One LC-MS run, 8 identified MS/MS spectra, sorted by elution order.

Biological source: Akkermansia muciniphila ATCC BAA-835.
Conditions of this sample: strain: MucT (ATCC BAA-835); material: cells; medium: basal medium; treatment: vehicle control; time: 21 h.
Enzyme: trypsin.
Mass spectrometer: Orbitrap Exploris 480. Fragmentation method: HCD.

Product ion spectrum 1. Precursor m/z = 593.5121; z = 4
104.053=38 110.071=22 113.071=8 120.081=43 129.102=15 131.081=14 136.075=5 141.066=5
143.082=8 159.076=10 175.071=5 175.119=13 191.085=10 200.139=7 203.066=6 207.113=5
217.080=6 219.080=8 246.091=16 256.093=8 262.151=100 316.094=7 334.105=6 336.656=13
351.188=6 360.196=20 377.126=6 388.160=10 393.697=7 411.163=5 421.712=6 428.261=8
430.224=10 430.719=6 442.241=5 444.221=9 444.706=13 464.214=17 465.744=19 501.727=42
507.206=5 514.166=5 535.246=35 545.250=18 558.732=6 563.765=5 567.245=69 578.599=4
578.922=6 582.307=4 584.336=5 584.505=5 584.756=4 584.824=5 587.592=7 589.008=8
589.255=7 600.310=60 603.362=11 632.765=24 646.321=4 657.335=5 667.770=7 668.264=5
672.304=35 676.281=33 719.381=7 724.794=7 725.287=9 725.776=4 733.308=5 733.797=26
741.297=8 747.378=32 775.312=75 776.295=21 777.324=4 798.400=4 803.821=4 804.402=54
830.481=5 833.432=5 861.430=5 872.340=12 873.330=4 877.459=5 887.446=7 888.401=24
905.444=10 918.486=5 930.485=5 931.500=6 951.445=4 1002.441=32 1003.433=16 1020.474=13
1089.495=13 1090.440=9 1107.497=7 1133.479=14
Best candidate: GTIRGDFGTDSMMNICHASDSR
P(correct): 99%
Monoisotopic mass: 2370.0151 Da
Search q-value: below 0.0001
Fragment ions:
- y1 +R, 175.12
- y2 +S, 262.15
- y4 +SD, 464.21
- y5 +A, 535.25
- y6 +H, 672.30
- y6^2, 336.66
- y7 +C, 775.31
- y7^2, 388.16
- y8 +I, 888.40
- y8^2, 444.71
- y9 +N, 1002.44
- y9^2, 501.73
- y10 +M, 1133.48
- y10^2, 567.25
- y11^2 +M, 632.77
- y12^2 +S, 676.28
- y13^2 +D, 733.80
- b2 +GT, 159.08
- b4 +IR, 428.26
- b6 +GD, 600.31
- b7 +F, 747.38
- b8 +G, 804.40
- b9 +T, 905.44
- b10 +D, 1020.47
- b11 +S, 1107.50
- y10-NH3^2, 558.73
- y12-NH3^2, 667.77
- y13-H2O^2, 724.79
- y13-NH3^2, 725.29
- y15-H2O^2, 803.82
- b2-H2O, 141.07
- b8-H2O^2, 393.70
- b9-H2O, 887.45
- b9-H2O^2, 444.22
- b11-H2O, 1089.50
- b11-H2O^2, 545.25
- b14-H2O^2, 733.31
- b21-NH3^2, 1090.44
- a2, 131.08
- a7, 719.38
- prec-H2O^4, 589.01
- prec-NH3^4, 589.26
- DS-CO internal, 175.07
- SM-CO internal, 191.09
- DS internal, 203.07
- TD internal, 217.08
- SM internal, 219.08
- MN internal, 246.09
- DSM-H2O internal, 316.09
- DSM internal, 334.11
- HASD internal, 411.16
- IRGD internal, 442.24
- imm. M, 104.05
- imm. H, 110.07
- imm. F, 120.08

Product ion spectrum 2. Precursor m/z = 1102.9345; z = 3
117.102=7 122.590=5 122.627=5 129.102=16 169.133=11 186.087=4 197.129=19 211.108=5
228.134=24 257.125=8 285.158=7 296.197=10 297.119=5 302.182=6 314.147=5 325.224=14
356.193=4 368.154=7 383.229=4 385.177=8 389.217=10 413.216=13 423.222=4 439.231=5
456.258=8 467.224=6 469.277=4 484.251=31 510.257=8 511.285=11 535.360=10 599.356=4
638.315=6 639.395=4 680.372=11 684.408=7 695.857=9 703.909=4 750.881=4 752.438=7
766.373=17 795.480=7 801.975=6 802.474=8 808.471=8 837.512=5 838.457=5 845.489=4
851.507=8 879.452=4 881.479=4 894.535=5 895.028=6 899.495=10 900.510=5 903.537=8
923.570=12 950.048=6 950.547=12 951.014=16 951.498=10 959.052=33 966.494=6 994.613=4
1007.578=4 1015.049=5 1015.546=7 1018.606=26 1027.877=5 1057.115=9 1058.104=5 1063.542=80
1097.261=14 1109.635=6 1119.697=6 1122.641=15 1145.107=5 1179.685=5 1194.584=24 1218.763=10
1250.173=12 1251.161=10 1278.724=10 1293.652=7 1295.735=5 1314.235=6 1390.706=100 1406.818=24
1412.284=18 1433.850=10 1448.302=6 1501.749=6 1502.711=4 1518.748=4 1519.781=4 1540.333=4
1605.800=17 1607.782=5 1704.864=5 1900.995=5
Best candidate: VQGQAPVKPLPYKPVVSQPVMPSIGAQSFEK
P(correct): 99%
Monoisotopic mass: 3305.7846 Da
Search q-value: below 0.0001
Fragment ions:
- y3 +FEK, 423.22
- y4 +S, 510.26
- y5 +Q, 638.32
- y7 +GA, 766.37
- y8 +I, 879.45
- y9 +S, 966.49
- y10 +P, 1063.54
- y11 +M, 1194.58
- y12 +V, 1293.65
- y13 +P, 1390.71
- y13^2, 695.86
- y14 +Q, 1518.75
- y15 +S, 1605.80
- y16 +V, 1704.86
- y18 +PV, 1901.00
- y19^2 +K, 1015.05
- y21^2 +PY, 1145.11
- y23^2 +PL, 1250.17
- y24^2 +K, 1314.24
- y26^2 +PV, 1412.28
- y29^2 +GQA, 1540.33
- b2 +VQ, 228.13
- b3 +G, 285.16
- b4 +Q, 413.22
- b5 +A, 484.25
- b7 +PV, 680.37
- b8 +K, 808.47
- b10 +PL, 1018.61
- b12 +PY, 1278.72
- b13 +K, 1406.82
- b13^2, 703.91
- b14^2 +P, 752.44
- b15^2 +V, 801.98
- b16^2 +V, 851.51
- b17^2 +S, 895.03
- b18^2 +Q, 959.05
- b19^2 +P, 1007.58
- b20^2 +V, 1057.12
- b21^2 +M, 1122.64
- y1-H2O, 129.10
- y14-NH3, 1501.75
- y14-H2O^2, 750.88
- b2-NH3, 211.11
- b5-NH3, 467.22
- b18-H2O^2, 950.05
- b18-NH3^2, 950.55
- a5, 456.26
- prec-NH3^3, 1097.26
- PV-CO internal, 169.13
- QG internal, 186.09
- PV internal, 197.13
- GQA internal, 257.13
- PVV internal, 296.20
- QGQ internal, 314.15
- PVK internal, 325.22
- PVVS internal, 383.23
- PYK internal, 389.22
- PVVSQ internal, 511.29
- PVKPL internal, 535.36
- PLPYK internal, 599.36
- PYKPVV internal, 684.41
- b15^2 iso1, 802.47
- y19^2 iso1, 1015.55

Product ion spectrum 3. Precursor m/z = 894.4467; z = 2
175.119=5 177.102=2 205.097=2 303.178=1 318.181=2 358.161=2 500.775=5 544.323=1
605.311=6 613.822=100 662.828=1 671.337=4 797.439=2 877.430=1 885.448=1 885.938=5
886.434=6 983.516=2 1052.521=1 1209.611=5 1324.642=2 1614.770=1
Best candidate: GFLEDPEWNRLQQR
P(correct): 99%
Monoisotopic mass: 1786.8751 Da
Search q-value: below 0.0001
Fragment ions:
- y1 +R, 175.12
- y2 +Q, 303.18
- y4 +LQ, 544.32
- y7^2 +WNR, 500.78
- y9^2 +PE, 613.82
- y10^2 +D, 671.34
- b2 +GF, 205.10
- b3 +L, 318.18
- y6-NH3, 797.44
- y7-NH3, 983.52
- y9-NH3, 1209.61
- y9-NH3^2, 605.31
- y10-NH3, 1324.64
- y10-NH3^2, 662.83
- a2, 177.10
- prec-H2O^2, 885.45
- prec-NH3^2, 885.94
- LED internal, 358.16
- prec-NH3^2 iso1, 886.43

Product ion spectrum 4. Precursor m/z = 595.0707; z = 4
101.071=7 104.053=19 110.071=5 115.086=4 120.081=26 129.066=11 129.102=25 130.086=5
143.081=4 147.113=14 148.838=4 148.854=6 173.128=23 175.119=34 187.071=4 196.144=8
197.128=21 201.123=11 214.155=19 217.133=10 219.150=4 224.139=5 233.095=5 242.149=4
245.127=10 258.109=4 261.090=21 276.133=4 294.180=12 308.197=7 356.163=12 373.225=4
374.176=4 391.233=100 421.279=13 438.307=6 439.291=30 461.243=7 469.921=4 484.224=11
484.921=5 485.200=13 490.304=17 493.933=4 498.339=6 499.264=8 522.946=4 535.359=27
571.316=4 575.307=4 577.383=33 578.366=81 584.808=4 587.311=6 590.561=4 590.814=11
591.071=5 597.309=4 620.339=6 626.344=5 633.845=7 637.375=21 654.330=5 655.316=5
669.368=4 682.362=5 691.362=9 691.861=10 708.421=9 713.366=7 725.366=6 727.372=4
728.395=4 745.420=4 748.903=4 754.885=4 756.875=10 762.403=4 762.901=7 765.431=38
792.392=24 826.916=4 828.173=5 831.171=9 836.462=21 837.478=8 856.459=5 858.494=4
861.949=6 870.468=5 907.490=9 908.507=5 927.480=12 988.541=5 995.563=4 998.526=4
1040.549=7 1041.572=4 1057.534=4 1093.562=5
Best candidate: QIMELGAKDAKVDAAAGAFVPFK
P(correct): 99%
Monoisotopic mass: 2376.2512 Da
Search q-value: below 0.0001
Fragment ions:
- y1 +K, 147.11
- y2 +F, 294.18
- y3 +P, 391.23
- y4 +V, 490.30
- y5 +F, 637.38
- y6 +A, 708.42
- y7 +G, 765.43
- y8 +A, 836.46
- y9 +A, 907.49
- y11 +DA, 1093.56
- b2 +QI, 242.15
- b10, 1057.53
- y1-H2O, 129.10
- y1-NH3, 130.09
- y3-H2O, 373.23
- y5-NH3, 620.34
- b2-H2O, 224.14
- b3-NH3, 356.16
- b4-H2O, 484.22
- b4-NH3, 485.20
- b5-H2O, 597.31
- b6-H2O, 654.33
- b6-NH3, 655.32
- b7-H2O, 725.37
- b11-NH3^2, 584.81
- b12-H2O^2, 633.85
- b13-H2O^2, 691.36
- b13-NH3^2, 691.86
- b14-NH3^2, 727.37
- b15-H2O^2, 762.40
- b15-NH3^2, 762.90
- b17-NH3^2, 826.92
- b18-H2O^2, 861.95
- a1, 101.07
- a2, 214.16
- prec-H2O^4, 590.56
- prec-NH3^4, 590.81
- AA-CO internal, 115.09
- GA internal, 129.07
- AA internal, 143.08
- DA internal, 187.07
- VP internal, 197.13
- PF-CO internal, 217.13
- ME-CO internal, 233.10
- PF internal, 245.13
- DAA internal, 258.11
- ME internal, 261.09
- GAF internal, 276.13
- IME internal, 374.18
- imm. M, 104.05
- imm. F, 120.08

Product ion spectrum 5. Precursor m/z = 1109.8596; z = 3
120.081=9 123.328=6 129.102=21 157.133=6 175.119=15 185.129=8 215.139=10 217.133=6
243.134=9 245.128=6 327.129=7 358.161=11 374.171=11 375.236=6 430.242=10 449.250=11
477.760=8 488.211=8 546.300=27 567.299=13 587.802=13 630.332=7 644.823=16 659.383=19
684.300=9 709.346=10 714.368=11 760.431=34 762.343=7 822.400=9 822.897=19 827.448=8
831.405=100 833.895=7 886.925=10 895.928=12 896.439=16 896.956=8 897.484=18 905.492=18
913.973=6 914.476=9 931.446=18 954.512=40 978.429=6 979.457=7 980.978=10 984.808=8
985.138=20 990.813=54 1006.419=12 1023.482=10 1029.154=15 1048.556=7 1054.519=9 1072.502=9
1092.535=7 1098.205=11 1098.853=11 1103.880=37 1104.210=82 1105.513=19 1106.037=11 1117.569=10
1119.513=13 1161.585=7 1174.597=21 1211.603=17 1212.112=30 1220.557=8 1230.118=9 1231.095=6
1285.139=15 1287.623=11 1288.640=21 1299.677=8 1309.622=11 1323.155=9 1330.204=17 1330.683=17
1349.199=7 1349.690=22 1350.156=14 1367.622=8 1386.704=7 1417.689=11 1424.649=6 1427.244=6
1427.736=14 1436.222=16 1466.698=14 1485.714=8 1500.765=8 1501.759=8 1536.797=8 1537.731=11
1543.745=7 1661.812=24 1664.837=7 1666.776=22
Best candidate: IEDPNDANHLTFVAEPFENGYGHTLGNSLR
P(correct): 99%
Monoisotopic mass: 3326.5592 Da
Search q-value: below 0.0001
Fragment ions:
- y1 +R, 175.12
- y3 +SL, 375.24
- y5 +GN, 546.30
- y6 +L, 659.38
- y7 +T, 760.43
- y8 +H, 897.48
- y8^2, 449.25
- y9 +G, 954.51
- y9^2, 477.76
- y10 +Y, 1117.57
- y11 +G, 1174.60
- y11^2, 587.80
- y12 +N, 1288.64
- y12^2, 644.82
- y13 +E, 1417.69
- y13^2, 709.35
- y15 +PF, 1661.81
- y15^2, 831.41
- y16^2 +E, 895.93
- y17^2 +A, 931.45
- y18^2 +V, 980.98
- y19^2 +F, 1054.52
- y21^2 +LT, 1161.59
- y22^2 +H, 1230.12
- y27^2, 1485.71
- y27^3, 990.81
- y28^3 +D, 1029.15
- b2 +IE, 243.13
- b3 +D, 358.16
- b9, 1006.42
- b10 +L, 1119.51
- b11 +T, 1220.56
- b12 +F, 1367.62
- b13 +V, 1466.70
- b14 +A, 1537.73
- b15 +E, 1666.78
- b15^2, 833.90
- y15-H2O^2, 822.40
- y15-NH3^2, 822.90
- y16-H2O^2, 886.93
- a2, 215.14
- a9, 978.43
- PF-CO internal, 217.13
- PF internal, 245.13
- DPN internal, 327.13
- EPF internal, 374.17
- PFEN internal, 488.21
- imm. F, 120.08
Looks chimeric with: ALASMGVKFPEGSFIKYNSGNSTLLFHGTPR/3 at m/z 1109.58, with b2 185.13, y4 430.24, y5 567.30, b7 630.33, y6 714.37, y7 827.45, b9 905.49, y12 1299.68, y14 1500.77

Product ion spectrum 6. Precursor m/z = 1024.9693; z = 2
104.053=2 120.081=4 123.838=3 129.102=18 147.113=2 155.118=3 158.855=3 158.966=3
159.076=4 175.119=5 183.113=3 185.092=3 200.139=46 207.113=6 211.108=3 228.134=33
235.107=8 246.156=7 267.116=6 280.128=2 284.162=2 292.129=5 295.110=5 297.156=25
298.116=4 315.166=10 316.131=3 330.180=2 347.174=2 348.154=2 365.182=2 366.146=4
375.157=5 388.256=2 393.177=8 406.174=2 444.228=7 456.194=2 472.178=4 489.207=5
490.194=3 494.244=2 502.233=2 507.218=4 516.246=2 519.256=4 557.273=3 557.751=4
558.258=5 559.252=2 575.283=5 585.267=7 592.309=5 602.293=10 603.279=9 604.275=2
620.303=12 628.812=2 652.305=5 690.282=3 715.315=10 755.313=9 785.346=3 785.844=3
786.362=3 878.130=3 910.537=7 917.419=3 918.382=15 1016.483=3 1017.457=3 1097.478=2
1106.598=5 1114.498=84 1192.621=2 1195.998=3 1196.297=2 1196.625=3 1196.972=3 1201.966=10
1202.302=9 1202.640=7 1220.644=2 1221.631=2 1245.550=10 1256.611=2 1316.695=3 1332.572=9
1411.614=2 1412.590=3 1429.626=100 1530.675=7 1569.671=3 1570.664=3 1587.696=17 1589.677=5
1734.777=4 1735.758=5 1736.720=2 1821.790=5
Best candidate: NISFGTPSMPVYCNYEAR
P(correct): 99%
Monoisotopic mass: 2047.9132 Da
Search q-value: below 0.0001
Fragment ions:
- y1 +R, 175.12
- y2 +A, 246.16
- y5 +NYE, 652.31
- y6 +C, 755.31
- y7 +Y, 918.38
- y9 +PV, 1114.50
- y9^2, 557.75
- y10 +M, 1245.55
- y11 +S, 1332.57
- y12 +P, 1429.63
- y12^2, 715.32
- y13 +T, 1530.68
- y14 +G, 1587.70
- y15 +F, 1734.78
- y16 +S, 1821.79
- b2 +NI, 228.13
- b3 +S, 315.17
- b5 +FG, 519.26
- b6 +T, 620.30
- y9-NH3, 1097.48
- y12-H2O, 1411.61
- y12-NH3, 1412.59
- y14-H2O, 1569.67
- y14-NH3, 1570.66
- y14-H2O^2, 785.35
- y14-NH3^2, 785.84
- b2-NH3, 211.11
- b3-H2O, 297.16
- b4-H2O, 444.23
- b5-NH3, 502.23
- b6-H2O, 602.29
- b6-NH3, 603.28
- b9-H2O, 917.42
- a2, 200.14
- a6, 592.31
- GT internal, 159.08
- PS internal, 185.09
- SF-CO internal, 207.11
- SF internal, 235.11
- SFG internal, 292.13
- PSM internal, 316.13
- VYC internal, 366.15
- SFGT internal, 393.18
- imm. M, 104.05
- imm. F, 120.08

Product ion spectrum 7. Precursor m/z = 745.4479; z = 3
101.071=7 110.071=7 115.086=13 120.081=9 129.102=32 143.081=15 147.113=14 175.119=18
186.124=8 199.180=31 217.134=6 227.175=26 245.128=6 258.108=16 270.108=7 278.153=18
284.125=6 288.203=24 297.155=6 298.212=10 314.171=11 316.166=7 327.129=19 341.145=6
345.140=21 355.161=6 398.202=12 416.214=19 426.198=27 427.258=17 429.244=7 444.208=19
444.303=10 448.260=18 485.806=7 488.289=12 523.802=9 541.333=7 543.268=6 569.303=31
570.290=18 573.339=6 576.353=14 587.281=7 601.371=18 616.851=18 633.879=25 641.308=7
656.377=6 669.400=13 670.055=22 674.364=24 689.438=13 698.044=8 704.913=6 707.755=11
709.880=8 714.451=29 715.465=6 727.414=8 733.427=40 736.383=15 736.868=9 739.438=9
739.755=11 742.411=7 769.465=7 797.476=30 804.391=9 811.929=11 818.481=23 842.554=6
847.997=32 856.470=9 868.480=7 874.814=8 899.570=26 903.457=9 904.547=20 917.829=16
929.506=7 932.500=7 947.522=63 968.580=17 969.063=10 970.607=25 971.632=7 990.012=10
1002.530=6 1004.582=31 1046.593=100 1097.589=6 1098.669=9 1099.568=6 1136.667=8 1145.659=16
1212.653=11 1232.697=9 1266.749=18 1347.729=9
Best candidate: LLAELTKGAAPAQAGKLLAELR
P(correct): 99%
Monoisotopic mass: 2233.3158 Da
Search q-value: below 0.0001
Fragment ions:
- y1 +R, 175.12
- y2 +L, 288.20
- y4 +AE, 488.29
- y5 +L, 601.37
- y6 +L, 714.45
- y7 +K, 842.55
- y8 +G, 899.57
- y9 +A, 970.61
- y9^2, 485.81
- y10 +Q, 1098.67
- y12 +PA, 1266.75
- y12^2, 633.88
- y13^2 +A, 669.40
- y14^2 +A, 704.91
- y15^2 +G, 733.43
- y16^2 +K, 797.48
- y17^2 +T, 848.00
- y18^2 +L, 904.55
- y19^2 +E, 969.06
- y20^2 +A, 1004.58
- y20^3, 670.06
- y21^3 +L, 707.76
- b2 +LL, 227.18
- b3 +A, 298.21
- b4 +E, 427.26
- b10, 968.58
- b12 +PA, 1136.67
- y11-H2O^2, 576.35
- a2, 199.18
- prec-H2O^3, 739.44
- PAQ internal, 297.16
- LAE internal, 314.17
- imm. Q, 101.07

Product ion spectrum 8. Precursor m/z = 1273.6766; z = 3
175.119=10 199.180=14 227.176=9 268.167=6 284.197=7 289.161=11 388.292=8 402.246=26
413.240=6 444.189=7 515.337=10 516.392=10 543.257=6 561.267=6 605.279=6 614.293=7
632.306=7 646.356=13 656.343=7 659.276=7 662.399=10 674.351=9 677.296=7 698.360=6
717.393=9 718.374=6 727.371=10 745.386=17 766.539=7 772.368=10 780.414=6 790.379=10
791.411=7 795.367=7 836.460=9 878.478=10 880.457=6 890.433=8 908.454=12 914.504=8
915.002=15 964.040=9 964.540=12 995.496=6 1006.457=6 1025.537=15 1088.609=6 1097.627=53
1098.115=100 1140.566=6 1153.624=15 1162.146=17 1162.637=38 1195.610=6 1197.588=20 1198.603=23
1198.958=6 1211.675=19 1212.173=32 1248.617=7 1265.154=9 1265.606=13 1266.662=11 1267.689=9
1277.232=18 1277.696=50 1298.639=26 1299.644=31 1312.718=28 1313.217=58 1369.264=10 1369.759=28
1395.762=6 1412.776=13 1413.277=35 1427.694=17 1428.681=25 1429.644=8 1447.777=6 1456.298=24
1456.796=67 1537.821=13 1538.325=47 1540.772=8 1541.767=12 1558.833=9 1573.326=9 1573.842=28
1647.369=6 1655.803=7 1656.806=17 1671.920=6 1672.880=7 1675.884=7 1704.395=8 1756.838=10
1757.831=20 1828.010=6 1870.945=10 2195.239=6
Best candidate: LLGEGGFAYSSLAMVEPGIVGVLYEENQEHIKKLK
P(correct): 99%
Monoisotopic mass: 3817.9964 Da
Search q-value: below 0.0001
Fragment ions:
- y3 +KLK, 388.29
- y4 +K, 516.39
- y6 +HI, 766.54
- y11, 1395.76
- y12 +Y, 1558.83
- y13 +L, 1671.92
- y13^2, 836.46
- y15 +GV, 1828.01
- y15^2, 914.50
- y16^2 +V, 964.04
- y19^2 +PGI, 1097.63
- y20^2 +E, 1162.15
- y21^2 +V, 1211.68
- y23^2 +AM, 1312.72
- y24^2 +L, 1369.26
- y25^2 +S, 1412.78
- y26^2 +S, 1456.30
- y27^2 +Y, 1537.82
- y28^2 +A, 1573.33
- b2 +LL, 227.18
- b3 +G, 284.20
- b4 +E, 413.24
- b7 +GGF, 674.35
- b8 +A, 745.39
- b9 +Y, 908.45
- b10 +S, 995.50
- b12 +SL, 1195.61
- y19-H2O^2, 1088.61
- y20-NH3^2, 1153.62
- y26-NH3^2, 1447.78
- b7-H2O, 656.34
- b8-H2O, 727.37
- b9-H2O, 890.43
- b13-H2O, 1248.62
- a2, 199.18
- a7, 646.36
- a8, 717.39
- a9, 880.46
- prec-H2O^3, 1267.69
- PGI internal, 268.17
- y15^2 iso1, 915.00
- y16^2 iso1, 964.54
- y20^2 iso1, 1162.64
- y21^2 iso1, 1212.17
- y23^2 iso1, 1313.22
- y24^2 iso1, 1369.76
- y25^2 iso1, 1413.28
- y26^2 iso1, 1456.80
Looks chimeric with: TMAGTSQLTDLETGDFSEFILNR/2 at m/z 1273.60, with y1 175.12, y2 289.16, y3 402.25, y5 662.40, b7 677.30, b8 790.38, y7 878.48, b10 1006.46, y9 1140.57, y10 1197.59, y11 1298.64, y12 1427.69, y13 1540.77, y14 1655.80, y15 1756.84